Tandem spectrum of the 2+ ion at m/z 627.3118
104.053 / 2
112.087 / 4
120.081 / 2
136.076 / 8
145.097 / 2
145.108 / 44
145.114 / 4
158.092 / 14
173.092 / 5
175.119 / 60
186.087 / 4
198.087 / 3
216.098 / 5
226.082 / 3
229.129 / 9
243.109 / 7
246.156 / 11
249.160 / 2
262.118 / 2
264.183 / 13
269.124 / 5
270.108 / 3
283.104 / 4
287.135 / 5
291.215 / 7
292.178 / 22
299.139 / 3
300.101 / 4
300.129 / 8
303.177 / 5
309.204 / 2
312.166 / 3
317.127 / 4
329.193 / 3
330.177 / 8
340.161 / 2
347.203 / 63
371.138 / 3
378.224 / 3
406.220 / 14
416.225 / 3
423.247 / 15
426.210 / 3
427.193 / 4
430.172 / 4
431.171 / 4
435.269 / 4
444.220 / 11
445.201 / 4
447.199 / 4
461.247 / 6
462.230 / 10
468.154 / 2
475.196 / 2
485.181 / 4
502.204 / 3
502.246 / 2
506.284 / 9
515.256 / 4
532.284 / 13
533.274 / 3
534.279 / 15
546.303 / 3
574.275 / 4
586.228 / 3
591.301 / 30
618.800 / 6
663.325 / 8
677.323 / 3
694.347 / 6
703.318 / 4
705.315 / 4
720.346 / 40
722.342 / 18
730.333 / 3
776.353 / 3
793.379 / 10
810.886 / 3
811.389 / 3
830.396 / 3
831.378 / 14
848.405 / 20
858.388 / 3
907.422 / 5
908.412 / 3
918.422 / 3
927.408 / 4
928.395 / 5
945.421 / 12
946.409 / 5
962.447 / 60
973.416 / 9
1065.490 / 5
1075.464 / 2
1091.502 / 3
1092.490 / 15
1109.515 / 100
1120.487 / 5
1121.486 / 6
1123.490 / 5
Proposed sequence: (itraq4)-FNQGMANTAR, 99%
Mods: an iTRAQ 4-plex tag on the N-terminus; Molecular formula: C49[13C]3H84N17[15N]O16S; Calculated monoisotopic mass: 1252.6104 Da; Precursor error: -1.1 ppm; Bond coverage: 9 of 9; Protein's organism: Mus musculus; Measured neutral mass: 1252.609 Da
Peaks accounted for:
| m/z | ion |
|---|---|
| 104.053 | immonium M |
| 112.087 | immonium R-NH3 |
| 120.081 | immonium F |
| 145.097 | int(TA-CO) |
| 145.108 | cleaved tag |
| 158.092 | y1-NH3 |
| 173.092 | int(TA) |
| 175.119 | y1 |
| 186.087 | int(QG) |
| 198.087 | int(NT-H2O) |
| 216.098 | int(NT) |
| 229.129 | y2-NH3 |
| 243.109 | int(NQ) |
| 246.156 | y2 |
| 264.183 | a1 |
| 269.124 | int(ANT-H2O) |
| 287.135 | int(ANT) |
| 292.178 | b1 |
| 300.129 | int(NQG) |
| 317.127 | int(QGM) |
| 329.193 | y3-H2O |
| 330.177 | y3-NH3 |
| 347.203 | y3 |
| 378.224 | a2 |
| 406.220 | b2 |
| 431.171 | int(NQGM) |
| 444.220 | y4-NH3 |
| 461.247 | y4 |
| 506.284 | a3 |
| 515.256 | y5-NH3 |
| 532.284 | y5 |
| 534.279 | b3 |
| 574.275 | b4-NH3 |
| 591.301 | b4 |
| 618.800 | precursor-NH3²⁺ |
| 663.325 | y6 |
| 694.347 | a5 |
| 703.318 | y7-NH3 |
| 705.315 | b5-NH3 |
| 720.346 | y7 |
| 722.342 | b5 |
| 776.353 | b6-NH3 |
| 793.379 | b6 |
| 830.396 | y8-H2O |
| 831.378 | y8-NH3 |
| 848.405 | y8 |
| 907.422 | b7 |
| 945.421 | y9-NH3 |
| 962.447 | y9 |

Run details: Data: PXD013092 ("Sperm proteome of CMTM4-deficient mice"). Taxon: Mus musculus. Conditions of this sample: material: sperm; itraq mix: Cmtm4 knockout and wild type. For digestion, trypsin was used. Note that the instrument was Q Exactive.